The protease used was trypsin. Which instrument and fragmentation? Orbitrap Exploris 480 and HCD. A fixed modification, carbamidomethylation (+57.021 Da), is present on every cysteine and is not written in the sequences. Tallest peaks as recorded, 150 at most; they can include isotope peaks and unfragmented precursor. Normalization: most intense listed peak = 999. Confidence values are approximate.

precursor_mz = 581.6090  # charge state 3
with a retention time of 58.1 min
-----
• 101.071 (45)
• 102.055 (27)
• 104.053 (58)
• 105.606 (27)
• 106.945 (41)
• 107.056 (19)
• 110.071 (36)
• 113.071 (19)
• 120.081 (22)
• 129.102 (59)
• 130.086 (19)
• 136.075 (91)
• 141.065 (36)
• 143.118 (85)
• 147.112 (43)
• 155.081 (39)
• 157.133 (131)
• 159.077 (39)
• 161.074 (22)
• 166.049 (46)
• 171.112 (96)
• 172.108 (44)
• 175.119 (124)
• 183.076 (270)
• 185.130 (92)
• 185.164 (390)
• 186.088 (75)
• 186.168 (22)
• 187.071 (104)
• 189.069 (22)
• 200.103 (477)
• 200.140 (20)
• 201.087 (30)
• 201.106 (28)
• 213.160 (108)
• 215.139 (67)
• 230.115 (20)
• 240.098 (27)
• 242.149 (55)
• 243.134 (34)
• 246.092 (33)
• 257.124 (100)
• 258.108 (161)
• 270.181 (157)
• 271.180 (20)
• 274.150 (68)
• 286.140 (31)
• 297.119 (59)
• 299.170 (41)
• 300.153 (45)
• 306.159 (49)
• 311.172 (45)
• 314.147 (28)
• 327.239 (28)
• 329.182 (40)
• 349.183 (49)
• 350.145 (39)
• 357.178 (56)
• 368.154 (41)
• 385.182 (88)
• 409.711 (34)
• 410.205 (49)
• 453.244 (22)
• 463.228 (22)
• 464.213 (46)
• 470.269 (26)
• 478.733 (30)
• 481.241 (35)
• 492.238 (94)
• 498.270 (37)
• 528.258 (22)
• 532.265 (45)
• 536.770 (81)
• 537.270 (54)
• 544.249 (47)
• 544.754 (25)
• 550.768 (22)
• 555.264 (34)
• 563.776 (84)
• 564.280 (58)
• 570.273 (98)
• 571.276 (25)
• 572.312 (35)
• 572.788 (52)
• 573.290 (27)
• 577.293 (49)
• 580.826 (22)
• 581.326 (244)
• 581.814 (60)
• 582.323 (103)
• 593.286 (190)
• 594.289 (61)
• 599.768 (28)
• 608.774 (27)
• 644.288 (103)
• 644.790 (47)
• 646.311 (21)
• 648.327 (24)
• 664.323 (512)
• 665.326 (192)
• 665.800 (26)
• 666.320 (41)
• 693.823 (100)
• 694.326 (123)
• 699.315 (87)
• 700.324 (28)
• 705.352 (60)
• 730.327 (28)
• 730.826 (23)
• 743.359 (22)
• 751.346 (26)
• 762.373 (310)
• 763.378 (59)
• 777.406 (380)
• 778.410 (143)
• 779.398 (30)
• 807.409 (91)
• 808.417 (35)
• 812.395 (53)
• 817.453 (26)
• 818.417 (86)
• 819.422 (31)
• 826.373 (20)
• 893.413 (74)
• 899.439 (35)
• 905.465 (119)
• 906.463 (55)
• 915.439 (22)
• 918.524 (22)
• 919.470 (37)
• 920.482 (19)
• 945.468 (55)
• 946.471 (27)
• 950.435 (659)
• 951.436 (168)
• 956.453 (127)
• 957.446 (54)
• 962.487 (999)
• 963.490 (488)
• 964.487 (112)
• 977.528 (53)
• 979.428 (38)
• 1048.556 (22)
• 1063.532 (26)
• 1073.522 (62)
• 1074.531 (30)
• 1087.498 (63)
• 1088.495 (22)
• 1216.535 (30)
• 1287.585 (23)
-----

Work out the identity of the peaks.
175.12: y_1 +R; 570.27: y_5; 699.32: y_6 +E; 812.40: y_7 +L; 899.44: y_8 +S; 956.45: y_9 +G; 478.73: y_9²⁺; 1087.50: y_10 +M; 544.25: y_10²⁺; 1216.54: y_11 +E; 608.77: y_11²⁺; 1287.59: y_12 +A; 644.29: y_12²⁺; 693.82: y_13²⁺ +V; 743.36: y_14²⁺ +V; 187.07: b_2 +AD; 258.11: b_3 +A; 357.18: b_4 +V; 599.77: y_11-H2O²⁺; 240.10: b_3-H2O; 826.37: b_9-H2O; 159.08: a_2; 230.12: a_3; 329.18: a_4; 102.06: E immonium; 104.05: M immonium; 110.07: H immonium; 544.75: y_10²⁺ 13C; 571.28: y_5 13C; 644.79: y_12²⁺ 13C; 694.33: y_13²⁺ 13C; 700.32: y_6 13C; 1088.50: y_10 13C

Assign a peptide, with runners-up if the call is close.
ADAVVAEMGSLEGSNHR [high]
Apparently also in the isolation window: AQGQIATWMR (2+), giving 200.10: b_2; 257.12: b_3; 306.16: y_2; 385.18: b_4; 492.24: y_3; 498.27: b_5; 593.29: y_4; 664.32: y_5; 777.41: y_6; 905.47: y_7; 962.49: y_8